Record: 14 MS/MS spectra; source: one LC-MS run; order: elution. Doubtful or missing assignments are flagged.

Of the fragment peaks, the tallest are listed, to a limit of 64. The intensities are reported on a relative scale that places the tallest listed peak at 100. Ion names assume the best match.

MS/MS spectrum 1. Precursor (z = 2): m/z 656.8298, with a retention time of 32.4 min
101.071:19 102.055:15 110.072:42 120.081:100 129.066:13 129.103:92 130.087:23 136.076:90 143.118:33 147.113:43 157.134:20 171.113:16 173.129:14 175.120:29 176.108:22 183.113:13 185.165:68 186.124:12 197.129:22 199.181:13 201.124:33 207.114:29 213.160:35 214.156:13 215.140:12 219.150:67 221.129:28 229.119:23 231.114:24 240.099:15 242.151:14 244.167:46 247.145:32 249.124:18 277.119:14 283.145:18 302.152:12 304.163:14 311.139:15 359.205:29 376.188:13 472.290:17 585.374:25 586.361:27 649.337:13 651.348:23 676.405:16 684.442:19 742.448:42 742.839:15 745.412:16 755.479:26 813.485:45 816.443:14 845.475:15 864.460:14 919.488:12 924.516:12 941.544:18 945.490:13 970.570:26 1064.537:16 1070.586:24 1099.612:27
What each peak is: 147.113 is y1 +K; 651.348 is y5; 864.460 is y7 +NV; 1064.537 is y9 +AE; 249.124 is b2 +FT; 129.103 is y1-H2O; 130.087 is y1-NH3; 231.114 is b2-H2O; 302.152 is b3-H2O; 221.129 is a2; 101.071 is imm. Q; 102.055 is imm. E; 120.081 is imm. F; 136.076 is imm. Y
Leading candidate: FTAENVYNQVK (moderate, 75%)

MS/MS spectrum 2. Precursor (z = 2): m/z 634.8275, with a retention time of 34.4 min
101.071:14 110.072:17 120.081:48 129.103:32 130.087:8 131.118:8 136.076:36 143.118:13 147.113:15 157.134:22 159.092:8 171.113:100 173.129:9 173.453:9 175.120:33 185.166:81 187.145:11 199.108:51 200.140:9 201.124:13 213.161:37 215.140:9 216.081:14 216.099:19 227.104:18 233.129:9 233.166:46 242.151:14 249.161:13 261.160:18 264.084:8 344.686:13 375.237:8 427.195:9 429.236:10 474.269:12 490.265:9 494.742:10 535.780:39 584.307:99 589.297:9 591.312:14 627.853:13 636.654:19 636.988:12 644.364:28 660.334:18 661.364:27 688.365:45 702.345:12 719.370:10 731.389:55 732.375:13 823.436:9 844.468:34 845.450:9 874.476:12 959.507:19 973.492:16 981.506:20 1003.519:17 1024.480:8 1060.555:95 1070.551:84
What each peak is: -
Leading candidate: none found

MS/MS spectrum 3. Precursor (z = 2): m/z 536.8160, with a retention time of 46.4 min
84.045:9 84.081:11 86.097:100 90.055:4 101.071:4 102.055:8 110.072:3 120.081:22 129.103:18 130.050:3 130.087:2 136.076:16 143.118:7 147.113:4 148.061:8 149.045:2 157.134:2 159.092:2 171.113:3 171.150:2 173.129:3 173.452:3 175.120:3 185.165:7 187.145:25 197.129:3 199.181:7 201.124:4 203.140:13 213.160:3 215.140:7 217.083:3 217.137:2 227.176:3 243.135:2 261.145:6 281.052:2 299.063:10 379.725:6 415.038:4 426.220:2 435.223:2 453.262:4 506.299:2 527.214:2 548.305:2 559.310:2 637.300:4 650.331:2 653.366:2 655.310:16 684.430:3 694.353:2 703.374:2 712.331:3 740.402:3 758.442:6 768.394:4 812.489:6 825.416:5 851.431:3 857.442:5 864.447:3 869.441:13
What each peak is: 148.061 is y1 +E; 261.145 is y2 +L; 684.430 is b6; 812.489 is b7 +Q; 130.050 is y1-H2O; 243.135 is y2-H2O; 84.045 is imm. E-H2O; 84.081 is imm. K-NH3; 86.097 is imm. L/I; 101.071 is imm. Q; 102.055 is imm. E
Leading candidate: KLLESLQLE (very weak, 35%)

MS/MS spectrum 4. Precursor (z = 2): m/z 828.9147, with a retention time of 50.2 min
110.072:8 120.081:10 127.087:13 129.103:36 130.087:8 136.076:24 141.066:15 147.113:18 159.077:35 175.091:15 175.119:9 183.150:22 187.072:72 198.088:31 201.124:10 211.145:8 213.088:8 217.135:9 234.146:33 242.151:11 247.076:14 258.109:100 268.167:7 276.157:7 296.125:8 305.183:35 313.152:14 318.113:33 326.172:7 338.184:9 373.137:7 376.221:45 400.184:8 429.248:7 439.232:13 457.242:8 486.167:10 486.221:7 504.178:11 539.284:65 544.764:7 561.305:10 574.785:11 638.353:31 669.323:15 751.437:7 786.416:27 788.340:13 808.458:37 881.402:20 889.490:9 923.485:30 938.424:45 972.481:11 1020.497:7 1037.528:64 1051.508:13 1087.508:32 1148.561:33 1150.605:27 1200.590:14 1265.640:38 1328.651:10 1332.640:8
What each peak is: 147.113 is y1 +K; 276.157 is y2 +E; 561.305 is y4 +WV; 786.416 is y6 +PQ; 972.481 is y8 +GE; 1087.508 is y9 +N(deam); 1200.590 is y10 +L; 1328.651 is y12 +GA; 457.242 is b6; 129.103 is y1-H2O; 130.087 is y1-NH3; 198.088 is b3-H2O; 439.232 is b6-H2O; 429.248 is a6
Leading candidate: GSALGALN(deam)GEPQWVEK (strong, 90%)
Modified residues: deamidation on N8 | Residues whose order the peaks leave open: G1-L4, G5-A6, G9-E10, P11-Q12, W13-V14

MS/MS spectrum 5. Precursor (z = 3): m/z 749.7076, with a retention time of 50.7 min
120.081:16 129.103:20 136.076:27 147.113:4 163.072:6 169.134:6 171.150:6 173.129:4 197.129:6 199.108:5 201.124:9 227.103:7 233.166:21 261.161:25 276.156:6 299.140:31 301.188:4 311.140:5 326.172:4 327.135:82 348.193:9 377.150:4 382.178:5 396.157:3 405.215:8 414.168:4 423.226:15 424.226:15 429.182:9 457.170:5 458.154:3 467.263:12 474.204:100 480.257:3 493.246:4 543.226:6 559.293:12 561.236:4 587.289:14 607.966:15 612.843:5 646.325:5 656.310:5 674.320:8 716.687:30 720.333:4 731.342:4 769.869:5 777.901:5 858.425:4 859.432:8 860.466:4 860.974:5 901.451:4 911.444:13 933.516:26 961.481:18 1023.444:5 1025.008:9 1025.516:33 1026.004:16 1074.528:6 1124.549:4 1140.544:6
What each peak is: -
Leading candidate: unassigned

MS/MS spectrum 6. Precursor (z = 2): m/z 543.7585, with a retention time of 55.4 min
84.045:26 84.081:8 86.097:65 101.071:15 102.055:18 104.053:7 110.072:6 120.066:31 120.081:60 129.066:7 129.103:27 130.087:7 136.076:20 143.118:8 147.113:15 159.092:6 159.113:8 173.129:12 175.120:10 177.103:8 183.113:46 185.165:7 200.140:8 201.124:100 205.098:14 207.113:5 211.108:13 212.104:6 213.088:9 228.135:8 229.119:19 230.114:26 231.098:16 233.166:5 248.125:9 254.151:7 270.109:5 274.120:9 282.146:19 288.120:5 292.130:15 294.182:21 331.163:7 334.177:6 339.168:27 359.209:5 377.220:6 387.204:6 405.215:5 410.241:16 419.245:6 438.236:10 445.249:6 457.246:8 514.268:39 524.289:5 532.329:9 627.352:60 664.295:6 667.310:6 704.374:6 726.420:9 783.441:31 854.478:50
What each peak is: 120.066 is y1 +T; 248.125 is y2 +Q; 205.098 is b2 +FG; 292.130 is b3 +S; 405.215 is b4 +L; 667.310 is b6 +FD; 102.055 is y1-H2O; 230.114 is y2-H2O; 231.098 is y2-NH3; 331.163 is y3-H2O; 664.295 is y6-H2O; 274.120 is b3-H2O; 387.204 is b4-H2O; 177.103 is a2; 377.220 is a4; 270.109 is int DAT-H2O; 288.120 is int DAT; 84.045 is imm. Q-NH3; 86.097 is imm. L/I; 101.071 is imm. Q; 120.081 is imm. F
Leading candidate: FGSLFDATQT (very strong, 99%)
Modified residues: none | Residues whose order the peaks leave open: F1-G2, F5-D6, A7-T8

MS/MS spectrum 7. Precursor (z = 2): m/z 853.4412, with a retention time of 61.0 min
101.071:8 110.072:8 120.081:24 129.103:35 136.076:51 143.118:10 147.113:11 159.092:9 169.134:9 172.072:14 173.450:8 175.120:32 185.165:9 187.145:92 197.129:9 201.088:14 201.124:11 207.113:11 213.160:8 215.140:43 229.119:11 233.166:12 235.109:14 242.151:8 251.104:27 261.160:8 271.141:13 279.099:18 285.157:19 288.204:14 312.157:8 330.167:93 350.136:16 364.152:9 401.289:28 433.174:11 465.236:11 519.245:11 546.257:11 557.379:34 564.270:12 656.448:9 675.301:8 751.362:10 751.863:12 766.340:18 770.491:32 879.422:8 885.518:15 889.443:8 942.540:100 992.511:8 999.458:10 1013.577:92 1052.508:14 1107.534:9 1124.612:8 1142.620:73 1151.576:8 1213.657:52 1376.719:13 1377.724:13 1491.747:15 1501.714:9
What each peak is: 175.120 is y1 +R; 766.340 is y6; 879.422 is y7 +L; 992.511 is y8 +I; 1107.534 is y9 +D; 271.141 is b3 +VNG; 136.076 is imm. Y
Leading candidate: VNGVNLDILPYDESR via the M+2 peak (weak, 55%) / VNGVN(deam)LDILPYDESR via the M+1 peak (very weak, 10%)

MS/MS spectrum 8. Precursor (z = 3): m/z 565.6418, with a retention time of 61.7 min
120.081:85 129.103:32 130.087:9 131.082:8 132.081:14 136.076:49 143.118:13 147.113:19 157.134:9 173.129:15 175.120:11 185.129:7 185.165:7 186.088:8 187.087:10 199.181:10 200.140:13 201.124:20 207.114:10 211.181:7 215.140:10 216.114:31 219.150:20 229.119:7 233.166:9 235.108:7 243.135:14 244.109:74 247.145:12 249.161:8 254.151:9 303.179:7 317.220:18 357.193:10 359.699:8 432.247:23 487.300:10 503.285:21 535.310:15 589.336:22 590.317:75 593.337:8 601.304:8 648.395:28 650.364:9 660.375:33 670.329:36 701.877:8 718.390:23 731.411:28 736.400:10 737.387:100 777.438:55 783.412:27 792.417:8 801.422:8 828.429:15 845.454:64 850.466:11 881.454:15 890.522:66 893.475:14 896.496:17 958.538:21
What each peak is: 147.113 is y1 +K; 317.220 is y3 +GI; 432.247 is y4 +N(deam); 503.285 is y5 +A; 590.317 is y6 +S; 737.387 is y7 +F; 850.466 is y8 +I; 589.336 is b5; 660.375 is b6 +A; 731.411 is b7 +A; 845.454 is b8 +N; 958.538 is b9 +I; 129.103 is y1-H2O; 130.087 is y1-NH3; 828.429 is b8-NH3; 157.134 is int LA-CO; 185.129 is int LA; 186.088 is int AN; 207.114 is int FS-CO; 215.140 is int EL-CO; 235.108 is int FS; 243.135 is int EL; 120.081 is imm. F
Leading candidate: KFAELAANIFSAN(deam)GIK (very strong, 99%)
Modified residues: deamidation on N13 | Residues whose order the peaks leave open: K1-L5, G14-I15

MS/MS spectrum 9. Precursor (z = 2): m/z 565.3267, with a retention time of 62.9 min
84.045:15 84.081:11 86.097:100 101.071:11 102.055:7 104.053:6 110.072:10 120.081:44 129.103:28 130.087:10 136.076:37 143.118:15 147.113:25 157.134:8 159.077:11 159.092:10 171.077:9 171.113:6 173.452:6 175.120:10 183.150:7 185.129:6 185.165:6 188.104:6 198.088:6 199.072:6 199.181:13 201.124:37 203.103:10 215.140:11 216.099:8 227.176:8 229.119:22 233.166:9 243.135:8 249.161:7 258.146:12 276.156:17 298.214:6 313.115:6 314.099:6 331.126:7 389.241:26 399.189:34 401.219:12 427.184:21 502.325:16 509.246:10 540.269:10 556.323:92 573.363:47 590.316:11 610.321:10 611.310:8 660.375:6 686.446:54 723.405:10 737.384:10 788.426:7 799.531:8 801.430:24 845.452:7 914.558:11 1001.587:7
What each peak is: 276.156 is y2 +KD(me); 389.241 is y3 +I; 502.325 is y4 +I; 573.363 is y5 +A; 686.446 is y6 +L; 799.531 is y7 +I; 914.558 is y8 +D; 1001.587 is y9 +S; 216.099 is b2 +QS; 331.126 is b3 +D; 258.146 is y2-H2O; 198.088 is b2-H2O; 199.072 is b2-NH3; 313.115 is b3-H2O; 314.099 is b3-NH3; 427.184 is b4-NH3; 540.269 is b5-NH3; 610.321 is b6-H2O; 611.310 is b6-NH3; 723.405 is b7-H2O; 101.071 is a1; 188.104 is a2; 556.323 is precursor-H2O²⁺; 157.134 is int LA-CO; 185.129 is int LA; 199.181 is int IL-CO; 201.124 is int DI-CO; 227.176 is int IL; 229.119 is int DI; 298.214 is int ILA; 84.045 is imm. Q-NH3; 84.081 is imm. K-NH3; 86.097 is imm. L/I
Leading candidate: QSDILAIIKD(me) (moderate, 75%) / QSDILAIIK(me)D (very weak, 10%)

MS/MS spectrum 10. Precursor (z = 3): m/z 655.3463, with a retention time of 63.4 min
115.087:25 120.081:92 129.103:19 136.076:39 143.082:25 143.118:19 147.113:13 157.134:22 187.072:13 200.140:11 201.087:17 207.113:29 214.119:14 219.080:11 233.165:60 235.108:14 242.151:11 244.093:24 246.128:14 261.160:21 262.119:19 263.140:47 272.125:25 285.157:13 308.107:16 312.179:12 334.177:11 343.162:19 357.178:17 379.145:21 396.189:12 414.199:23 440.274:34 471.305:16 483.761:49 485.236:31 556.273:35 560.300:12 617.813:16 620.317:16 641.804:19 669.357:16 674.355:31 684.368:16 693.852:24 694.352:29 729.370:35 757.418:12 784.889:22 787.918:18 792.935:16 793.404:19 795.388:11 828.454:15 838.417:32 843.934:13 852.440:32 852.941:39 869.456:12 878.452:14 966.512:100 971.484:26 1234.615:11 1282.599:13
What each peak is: 147.113 is y1 +K; 471.305 is y4 +PAR; 560.300 is y10²⁺; 1234.615 is y11 +D; 617.813 is y11²⁺; 674.355 is y12²⁺ +I; 787.918 is y14²⁺ +NI; 852.440 is y15²⁺ +E; 261.160 is b2 +FL; 129.103 is y1-H2O; 843.934 is y15-NH3²⁺; 233.165 is a2; 357.178 is int LEN; 120.081 is imm. F; 136.076 is imm. Y; 852.941 is y15²⁺ 13C
Leading candidate: FLENIIDGYSNLNPARK (strong, 90%)
Modified residues: none | Residues whose order the peaks leave open: F1-L2, N4-I5, G8-N13, P14-R16

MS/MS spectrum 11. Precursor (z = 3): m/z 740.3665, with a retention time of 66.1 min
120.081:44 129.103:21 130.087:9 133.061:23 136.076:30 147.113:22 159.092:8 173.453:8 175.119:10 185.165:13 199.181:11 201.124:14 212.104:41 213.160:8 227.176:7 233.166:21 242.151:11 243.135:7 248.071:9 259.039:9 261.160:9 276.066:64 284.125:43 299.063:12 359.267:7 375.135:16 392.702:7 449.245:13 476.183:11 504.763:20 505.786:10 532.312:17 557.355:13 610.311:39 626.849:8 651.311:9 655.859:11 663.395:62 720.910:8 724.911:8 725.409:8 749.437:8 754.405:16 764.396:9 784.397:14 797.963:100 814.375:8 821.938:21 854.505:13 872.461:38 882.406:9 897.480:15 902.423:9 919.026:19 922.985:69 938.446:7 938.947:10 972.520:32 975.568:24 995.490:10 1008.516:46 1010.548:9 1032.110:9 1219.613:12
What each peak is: 147.113 is y1 +K; 359.267 is y3 +LV; 557.355 is y10²⁺; 663.395 is y12²⁺ +PN(deam); 720.910 is y13²⁺ +D; 821.938 is y15²⁺ +SD; 872.461 is y16²⁺ +T; 922.985 is y17²⁺ +T; 972.520 is y18²⁺ +V; 276.066 is b2 +DC(cam); 375.135 is b3 +V; 476.183 is b4 +T; 129.103 is y1-H2O; 130.087 is y1-NH3; 248.071 is a2
Leading candidate: DC(cam)VTTSDDPN(deam)GRLTVLDLVK (strong, 85%)
Modified residues: carbamidomethylation on C2 and deamidation on N10 | Residues whose order the peaks leave open: D1-C2, S6-D7, P9-N10, G11-D17, L18-V19

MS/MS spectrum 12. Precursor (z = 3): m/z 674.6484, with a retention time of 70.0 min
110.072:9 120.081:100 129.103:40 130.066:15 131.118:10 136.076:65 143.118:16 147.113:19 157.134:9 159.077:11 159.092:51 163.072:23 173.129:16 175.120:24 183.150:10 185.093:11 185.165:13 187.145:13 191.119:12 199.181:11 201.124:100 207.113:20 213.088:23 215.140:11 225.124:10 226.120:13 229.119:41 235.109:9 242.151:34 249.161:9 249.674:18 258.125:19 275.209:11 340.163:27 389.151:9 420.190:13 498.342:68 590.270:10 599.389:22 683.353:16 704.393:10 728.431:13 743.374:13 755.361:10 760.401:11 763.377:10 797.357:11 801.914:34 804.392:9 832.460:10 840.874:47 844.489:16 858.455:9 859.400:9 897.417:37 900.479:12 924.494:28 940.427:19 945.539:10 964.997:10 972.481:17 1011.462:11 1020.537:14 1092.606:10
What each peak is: 175.120 is y1 +R; 498.342 is y4 +PII; 249.674 is y4²⁺; 599.389 is y5 +T; 728.431 is y6 +E; 900.479 is y8 +GD; 797.357 is y13²⁺; 840.874 is y14²⁺ +S; 897.417 is y15²⁺ +L; 229.119 is b2 +DL; 201.124 is a2; 136.076 is imm. Y
Leading candidate: DLLSTYEYDGDETPIIR with a sodium ion in place of a proton (+21.982 Da) (unlocalised) (strong, 90%)

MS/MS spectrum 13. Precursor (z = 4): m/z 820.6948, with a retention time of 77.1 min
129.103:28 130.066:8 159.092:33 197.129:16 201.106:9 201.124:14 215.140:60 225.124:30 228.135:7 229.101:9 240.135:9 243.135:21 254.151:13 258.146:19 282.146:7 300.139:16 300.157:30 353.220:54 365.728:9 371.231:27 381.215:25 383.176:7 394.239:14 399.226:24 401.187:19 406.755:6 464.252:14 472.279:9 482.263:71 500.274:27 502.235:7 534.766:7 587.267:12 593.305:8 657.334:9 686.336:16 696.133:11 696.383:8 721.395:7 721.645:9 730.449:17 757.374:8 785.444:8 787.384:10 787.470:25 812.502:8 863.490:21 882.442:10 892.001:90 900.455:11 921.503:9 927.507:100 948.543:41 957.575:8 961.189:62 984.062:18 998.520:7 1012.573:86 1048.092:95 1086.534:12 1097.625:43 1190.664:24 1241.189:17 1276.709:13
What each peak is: 730.449 is y7; 365.728 is y7²⁺; 787.470 is y8 +G; 394.239 is y8²⁺; 243.135 is b2 +EL; 300.157 is b3 +G; 399.226 is b4 +V; 129.103 is y1-H2O; 998.520 is y21-NH3²⁺; 225.124 is b2-H2O; 282.146 is b3-H2O; 381.215 is b4-H2O; 215.140 is a2; 371.231 is a4; 228.135 is int VAG; 240.135 is int VAS-H2O; 254.151 is int VGP; 258.146 is int VAS; 353.220 is int VGPV; 159.092 is imm. W
Leading candidate: ELGVKPLATWVAGALGGVEPEIM(ox)GVGPVASTKK via the M+2 peak (weak, 55%)

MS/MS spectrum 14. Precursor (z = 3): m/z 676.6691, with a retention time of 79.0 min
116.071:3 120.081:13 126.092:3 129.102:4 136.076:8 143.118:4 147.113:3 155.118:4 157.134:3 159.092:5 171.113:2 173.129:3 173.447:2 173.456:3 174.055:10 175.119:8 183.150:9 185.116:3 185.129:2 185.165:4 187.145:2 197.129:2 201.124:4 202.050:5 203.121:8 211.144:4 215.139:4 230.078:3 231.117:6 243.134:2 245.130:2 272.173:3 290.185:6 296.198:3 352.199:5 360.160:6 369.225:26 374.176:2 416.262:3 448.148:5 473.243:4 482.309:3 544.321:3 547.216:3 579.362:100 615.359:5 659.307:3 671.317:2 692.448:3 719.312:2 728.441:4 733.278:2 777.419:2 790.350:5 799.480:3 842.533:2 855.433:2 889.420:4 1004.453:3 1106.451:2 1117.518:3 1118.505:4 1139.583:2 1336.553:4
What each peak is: 175.119 is y1 +R; 272.173 is y2 +P; 369.225 is y3 +P; 185.116 is y3²⁺; 482.309 is y4 +L; 579.362 is y5 +P; 290.185 is y5²⁺; 692.448 is y6 +I; 1139.583 is y9 +DNW(diox); 231.117 is b2 +VM; 360.160 is b3 +E; 473.243 is b4 +L; 719.312 is b6 +MD; 790.350 is b7 +A; 889.420 is b8 +V; 1004.453 is b9 +D; 1336.553 is b11 +NW(diox); 352.199 is y3-NH3; 203.121 is a2; 143.118 is int AV-CO; 171.113 is int AV; 183.150 is int IP-CO; 211.144 is int IP; 215.139 is int EL-CO; 230.078 is int DN; 243.134 is int EL; 245.130 is int LM; 374.176 is int MEL; 448.148 is int DNW(diox); 547.216 is int VDNW(diox); 159.092 is imm. W
Leading candidate: VMELMDAVDNW(diox)IPLPPR (strong, 90%)
Modified residues: dioxidation on W11 | Residues whose order the peaks leave open: V1-M2, M5-D6, N10-W11

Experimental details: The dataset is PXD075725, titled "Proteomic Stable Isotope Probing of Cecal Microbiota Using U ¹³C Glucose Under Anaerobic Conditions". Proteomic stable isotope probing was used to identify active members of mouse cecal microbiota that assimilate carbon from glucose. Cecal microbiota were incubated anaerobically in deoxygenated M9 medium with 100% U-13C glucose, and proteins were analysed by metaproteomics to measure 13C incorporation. The peptides result from digestion with trypsin. These are HCD spectra acquired on Orbitrap Fusion Lumos.